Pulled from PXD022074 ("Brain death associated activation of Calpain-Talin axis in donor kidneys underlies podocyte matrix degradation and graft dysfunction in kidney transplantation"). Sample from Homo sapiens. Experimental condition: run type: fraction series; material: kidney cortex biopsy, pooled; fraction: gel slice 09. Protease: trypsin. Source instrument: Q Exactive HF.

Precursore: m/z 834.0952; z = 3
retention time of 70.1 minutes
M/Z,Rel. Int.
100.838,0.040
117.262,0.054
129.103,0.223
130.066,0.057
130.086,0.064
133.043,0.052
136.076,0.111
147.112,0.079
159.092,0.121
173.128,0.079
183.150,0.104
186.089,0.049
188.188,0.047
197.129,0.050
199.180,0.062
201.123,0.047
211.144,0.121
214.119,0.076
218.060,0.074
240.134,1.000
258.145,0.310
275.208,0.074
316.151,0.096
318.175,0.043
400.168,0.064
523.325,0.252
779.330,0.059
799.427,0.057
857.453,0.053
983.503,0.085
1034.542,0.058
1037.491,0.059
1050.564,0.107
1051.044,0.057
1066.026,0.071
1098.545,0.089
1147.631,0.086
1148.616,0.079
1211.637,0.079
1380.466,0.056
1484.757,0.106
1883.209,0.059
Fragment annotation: 147.112 -> y1, 275.208 -> y2, 523.325 -> y4, 1098.545 -> y9, 1211.637 -> y10, 1484.757 -> y13, 799.427 -> y14++, 258.145 -> b3, 129.103 -> y1-H2O, 130.086 -> y1-NH3, 1147.631 -> y10-CH4SO, 240.134 -> b3-H2O, 173.128 -> int. SL-CO, 201.123 -> int. SL, 218.060 -> int. GC[Carbamidomethyl], 316.151 -> int. SID, 133.043 -> imm(C(cam))
Candidate sequences:
1. GSLLGC[Carbamidomethyl]SIDISSVLDM[Oxidation]EAITFKK (90%)
Error: +1.5 ppm; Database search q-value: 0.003; From protein: Calpain-1 catalytic subunit (CAPN1, P07384); Residues: 245-267; Neutral mass: 2499.264 Da